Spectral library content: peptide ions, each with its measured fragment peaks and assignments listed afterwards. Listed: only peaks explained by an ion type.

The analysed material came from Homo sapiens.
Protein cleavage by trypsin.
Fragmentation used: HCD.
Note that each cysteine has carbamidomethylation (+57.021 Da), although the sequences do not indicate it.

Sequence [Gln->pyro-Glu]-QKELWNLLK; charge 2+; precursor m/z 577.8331
* 101.072 -> 8 imm Q;
* 102.056 -> 12 imm E;
* 129.103 -> 100 y1-18;
* 130.087 -> 34 y1-17;
* 147.113 -> 44 y1;
* 159.092 -> 20 imm W;
* 222.125 -> 17 b2-18;
* 240.135 -> 30 b2;
* 260.197 -> 24 y2;
* 351.166 -> 17 b3-18;
* 369.176 -> 15 b3;
* 373.282 -> 8 y3;
* 414.216 -> 17 internal LWN;
* 454.266 -> 4 a4;
* 482.262 -> 11 b4;
* 487.324 -> 13 y4;
* 673.405 -> 23 y5;
* 786.484 -> 11 y6
Est. probability: 99%

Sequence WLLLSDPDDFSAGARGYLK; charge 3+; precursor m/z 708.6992
* 120.081 -> 46 imm F;
* 129.102 -> 13 y1-18;
* 130.087 -> 25 y1-17;
* 136.076 -> 27 imm Y;
* 147.113 -> 43 y1;
* 159.091 -> 50 imm W;
* 173.129 -> 25 internal LS-28;
* 199.181 -> 30 internal LL-28;
* 201.124 -> 11 internal LS;
* 213.088 -> 6 internal DP;
* 227.176 -> 26 internal LL;
* 235.109 -> 13 internal FS;
* 260.196 -> 11 y2;
* 272.176 -> 97 a2;
* 300.171 -> 63 b2;
* 328.113 -> 24 internal DPD;
* 413.255 -> 13 b3;
* 698.843 -> 100 y13(2+);
* 756.360 -> 9 y14(2+);
* 799.873 -> 28 y15(2+);
* 800.381 -> 39 y15(2+) iso1;
* 856.416 -> 23 y16(2+);
* 912.957 -> 39 y17(2+);
* 922.505 -> 14 y9;
* 1069.575 -> 12 y10
Est. probability: 99%